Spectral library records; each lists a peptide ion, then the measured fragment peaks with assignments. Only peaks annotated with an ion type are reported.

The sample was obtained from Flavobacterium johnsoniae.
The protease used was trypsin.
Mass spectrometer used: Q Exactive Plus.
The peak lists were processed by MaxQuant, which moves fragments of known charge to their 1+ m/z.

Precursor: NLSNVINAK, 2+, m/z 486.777
200.139 : 100 a2
86.097 : 92 Imm-L/I
129.102 : 64 y1-H2O
745.421 : 50 y7
84.081 : 40 Imm-K-NH3
72.081 : 29 Imm-V
147.112 : 27 y1
658.383 : 18 y6
228.133 : 17 b2
332.193 : 15 y3
301.151 : 14 SNV internal
130.086 : 12 y1-NH3
87.056 : 11 a1
445.274 : 10 y4
202.081 : 10 SN internal
315.163 : 7 b3
544.347 : 7 y5
How sure: 99%

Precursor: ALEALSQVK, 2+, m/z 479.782
86.097 : 100 Imm-L/I
157.134 : 48 a2
147.113 : 29 y1
774.435 : 27 y7
129.102 : 22 y1-H2O
185.128 : 19 b2
84.081 : 17 Imm-K-NH3
645.395 : 14 y6
461.273 : 14 y4
72.081 : 12 Imm-V
130.086 : 7 y1-NH3
574.357 : 6 y5
314.173 : 5 b3
246.180 : 3 y2
102.055 : 3 Imm-E
272.160 : 3 ALS internal
101.071 : 3 Imm-Q
84.045 : 3 Imm-E-H2O
296.161 : 3 b3-H2O
How sure: 99%